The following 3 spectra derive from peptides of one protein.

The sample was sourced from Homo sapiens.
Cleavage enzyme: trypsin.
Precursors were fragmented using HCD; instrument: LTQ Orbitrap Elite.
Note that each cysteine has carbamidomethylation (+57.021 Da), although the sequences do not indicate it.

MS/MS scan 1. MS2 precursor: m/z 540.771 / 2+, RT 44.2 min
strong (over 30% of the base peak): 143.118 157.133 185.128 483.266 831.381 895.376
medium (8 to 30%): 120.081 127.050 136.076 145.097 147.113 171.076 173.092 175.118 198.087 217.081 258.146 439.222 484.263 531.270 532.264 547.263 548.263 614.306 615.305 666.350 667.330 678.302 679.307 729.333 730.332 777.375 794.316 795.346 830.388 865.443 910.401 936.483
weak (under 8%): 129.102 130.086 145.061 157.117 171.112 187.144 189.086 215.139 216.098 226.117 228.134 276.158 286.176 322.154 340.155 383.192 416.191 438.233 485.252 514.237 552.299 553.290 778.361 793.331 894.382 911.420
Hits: {"[Carbamyl]-TAAQNLYEK": "fairly high"}
Ions assigned:
m/z 147.113: y1+
m/z 276.158: y2+
m/z 439.222: y3+
m/z 552.299: y4+
m/z 666.350: y5+
m/z 865.443: y7+
m/z 936.483: y8+
m/z 145.061: b1+
m/z 216.098: b2+
m/z 129.102: y1-H2O+
m/z 130.086: y1-NH3+
m/z 258.146: y2-H2O+
m/z 777.375: y6-NH3+
m/z 198.087: b2-H2O+
m/z 532.264: p-NH3++
m/z 136.076: Imm-Y

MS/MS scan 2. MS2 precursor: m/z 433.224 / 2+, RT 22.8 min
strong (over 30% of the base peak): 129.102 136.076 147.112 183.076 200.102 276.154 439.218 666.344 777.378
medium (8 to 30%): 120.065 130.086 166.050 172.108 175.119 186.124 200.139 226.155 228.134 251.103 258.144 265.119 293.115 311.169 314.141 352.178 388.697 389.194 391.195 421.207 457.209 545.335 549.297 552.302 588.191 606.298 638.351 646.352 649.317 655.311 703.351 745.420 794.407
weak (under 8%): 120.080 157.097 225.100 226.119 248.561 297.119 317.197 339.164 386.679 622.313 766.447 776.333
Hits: {"AQNLYEK": "high"}
Ions assigned:
m/z 147.112: y1+
m/z 276.154: y2+
m/z 439.218: y3+
m/z 552.302: y4+
m/z 666.344: y5+
m/z 794.407: y6+
m/z 200.102: b2+
m/z 314.141: b3+
m/z 129.102: y1-H2O+
m/z 130.086: y1-NH3+
m/z 258.144: y2-H2O+
m/z 421.207: y3-H2O+
m/z 649.317: y5-NH3+
m/z 777.378: y6-NH3+
m/z 388.697: y6-H2O++
m/z 389.194: y6-NH3++
m/z 183.076: b2-NH3+
m/z 297.119: b3-NH3+
m/z 172.108: a2+
m/z 200.139: internal NL-CO
m/z 228.134: internal NL
m/z 265.119: internal YE-CO
m/z 293.115: internal YE
m/z 391.195: internal NLY
m/z 136.076: Imm-Y

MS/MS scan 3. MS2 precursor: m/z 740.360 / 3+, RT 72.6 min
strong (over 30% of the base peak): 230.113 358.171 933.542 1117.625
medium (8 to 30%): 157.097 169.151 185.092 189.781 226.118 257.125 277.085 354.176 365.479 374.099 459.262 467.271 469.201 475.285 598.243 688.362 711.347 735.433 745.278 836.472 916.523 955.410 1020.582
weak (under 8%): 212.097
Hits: {"TQQPQQDEM[Oxidation]PSPTFLTQVK": "high"}
Ions assigned:
m/z 475.285: y4+
m/z 735.433: y6+
m/z 836.472: y7+
m/z 933.542: y8+
m/z 467.271: y8++
m/z 1020.582: y9+
m/z 1117.625: y10+
m/z 230.113: b2+
m/z 358.171: b3+
m/z 711.347: b6+
m/z 955.410: b8+
m/z 916.523: y8-NH3+
m/z 688.362: y12-H2O++
m/z 157.097: internal PS-CO
m/z 185.092: internal PS
m/z 226.118: internal QP
m/z 257.125: internal QQ
m/z 277.085: internal EM[Oxidation]
m/z 354.176: internal QQP
m/z 459.262: internal PTFL
m/z 469.201: internal PQQD
m/z 598.243: internal PQQDE
m/z 745.278: internal PQQDEM[Oxidation]

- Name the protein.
  Apolipoprotein C-II (APOC2, P02655).

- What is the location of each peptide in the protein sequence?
  TQQPQQDEMPSPTFLTQVK (23-41), TAAQNLYEK (53-61), AQNLYEK (55-61).

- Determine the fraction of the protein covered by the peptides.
  28 of its 101 residues (28%).